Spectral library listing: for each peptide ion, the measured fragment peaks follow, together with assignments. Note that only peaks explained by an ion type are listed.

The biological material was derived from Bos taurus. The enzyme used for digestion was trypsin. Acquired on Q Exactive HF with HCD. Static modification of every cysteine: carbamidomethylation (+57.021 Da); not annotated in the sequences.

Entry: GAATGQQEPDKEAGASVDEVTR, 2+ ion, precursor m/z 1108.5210
175.12	19	y1
276.17	13	y2
486.23	10	b6
504.27	29	y4
725.33	15	b8-H2O
743.32	15	b8
805.40	15	y7
933.45	21	y9
958.46	20	y18^2+
1004.49	31	y10
1008.96	16	y19^2+
1036.00	10	y20-NH3^2+
1044.50	10	y20^2+
1099.52	34	p-H2O^2+
1133.53	25	y11
1261.63	27	y12
1473.72	100	y14
1602.74	26	y15
1713.78	13	y16-NH3
1730.81	11	y16
Confidence: confident